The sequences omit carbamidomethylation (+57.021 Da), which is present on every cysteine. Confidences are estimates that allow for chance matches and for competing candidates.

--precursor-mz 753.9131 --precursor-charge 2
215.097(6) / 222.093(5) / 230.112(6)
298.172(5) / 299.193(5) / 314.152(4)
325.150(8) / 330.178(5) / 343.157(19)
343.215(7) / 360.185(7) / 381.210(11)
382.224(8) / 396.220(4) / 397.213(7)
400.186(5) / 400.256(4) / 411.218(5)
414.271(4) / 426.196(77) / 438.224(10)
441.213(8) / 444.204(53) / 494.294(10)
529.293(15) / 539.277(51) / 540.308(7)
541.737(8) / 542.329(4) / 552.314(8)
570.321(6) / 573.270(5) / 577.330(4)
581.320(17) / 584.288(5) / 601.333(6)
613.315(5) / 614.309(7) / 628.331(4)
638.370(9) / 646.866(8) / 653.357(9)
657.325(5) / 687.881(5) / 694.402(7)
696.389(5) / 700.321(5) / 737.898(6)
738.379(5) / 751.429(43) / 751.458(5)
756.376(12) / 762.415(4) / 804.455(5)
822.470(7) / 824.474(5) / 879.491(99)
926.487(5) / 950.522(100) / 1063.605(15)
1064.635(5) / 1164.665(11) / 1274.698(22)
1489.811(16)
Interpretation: DVQTIAGAGLSLYAK (high)
Modifications: none | Precursor error: +1.8 ppm | Intensity explained: 72% | Bond coverage: 12 of 14 | Protein: Phosphogluconate dehydratase (edd, A0A0H3CB86) | Protein positions: 371-385 | Protein's organism: Caulobacter vibrioides | Neutral mass: 1505.812 Da | Termini: one end was not made by the enzyme
Fragment annotation: 381.210 (y3), 494.294 (y4), 581.320 (y5), 694.402 (y6), 751.429 (y7), 822.470 (y8), 879.491 (y9), 950.522 (y10), 1063.605 (y11), 1164.665 (y12), 646.866 (y13++), 696.389 (y14++), 215.097 (b2), 343.157 (b3), 444.204 (b4), 628.331 (b6), 756.376 (b8), 926.487 (b10), 804.455 (y8-H2O), 1274.698 (y13-H2O), 687.881 (y14-NH3++), 325.150 (b3-H2O), 426.196 (b4-H2O), 539.277 (b5-H2O), 738.379 (b8-H2O), 230.112 (QT internal)

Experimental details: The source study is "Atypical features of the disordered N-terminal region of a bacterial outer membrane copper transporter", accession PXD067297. The specimen is from Caulobacter vibrioides NA1000. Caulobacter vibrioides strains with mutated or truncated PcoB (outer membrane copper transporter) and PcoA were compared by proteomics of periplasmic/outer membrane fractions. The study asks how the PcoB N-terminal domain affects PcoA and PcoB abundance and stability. Proteolysis was carried out with trypsin. Measurements were performed with timsTOF Pro as the instrument.